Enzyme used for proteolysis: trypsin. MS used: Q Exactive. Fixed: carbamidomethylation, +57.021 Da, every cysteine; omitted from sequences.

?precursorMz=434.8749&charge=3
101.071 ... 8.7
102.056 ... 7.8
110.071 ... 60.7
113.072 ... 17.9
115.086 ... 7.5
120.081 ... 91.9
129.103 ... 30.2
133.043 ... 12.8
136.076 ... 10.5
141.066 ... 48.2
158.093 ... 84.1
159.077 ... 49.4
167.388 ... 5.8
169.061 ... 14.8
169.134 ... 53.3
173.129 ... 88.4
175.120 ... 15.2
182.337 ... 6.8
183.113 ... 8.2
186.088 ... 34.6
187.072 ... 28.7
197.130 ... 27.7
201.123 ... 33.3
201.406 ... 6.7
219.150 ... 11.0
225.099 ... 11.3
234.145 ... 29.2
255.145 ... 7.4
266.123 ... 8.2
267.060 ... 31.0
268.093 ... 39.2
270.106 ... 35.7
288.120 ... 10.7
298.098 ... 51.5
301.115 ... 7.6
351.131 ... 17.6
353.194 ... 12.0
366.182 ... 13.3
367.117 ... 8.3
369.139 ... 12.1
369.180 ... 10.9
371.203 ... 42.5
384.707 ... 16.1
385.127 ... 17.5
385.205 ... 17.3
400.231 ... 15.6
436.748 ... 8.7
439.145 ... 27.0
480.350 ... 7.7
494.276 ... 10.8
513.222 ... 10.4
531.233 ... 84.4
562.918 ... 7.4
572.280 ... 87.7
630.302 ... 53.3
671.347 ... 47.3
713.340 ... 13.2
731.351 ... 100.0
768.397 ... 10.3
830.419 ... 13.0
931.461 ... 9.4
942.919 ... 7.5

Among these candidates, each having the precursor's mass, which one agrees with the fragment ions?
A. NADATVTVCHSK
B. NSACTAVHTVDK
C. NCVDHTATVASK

A (NADATVTVCHSK).

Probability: 99%
Labelled peaks:
234.15,y2
371.20,y3
531.23,y4
266.12,y4²⁺
630.30,y5
731.35,y6
366.18,y6²⁺
830.42,y7
931.46,y8
186.09,b2
301.12,b3
129.10,y1-H2O
353.19,y3-H2O
513.22,y4-H2O
713.34,y6-H2O
169.06,b2-NH3
158.09,a2
288.12,int. DAT
367.12,int. CHS-H2O
385.13,int. CHS
110.07,immonium H
133.04,immonium C(cam)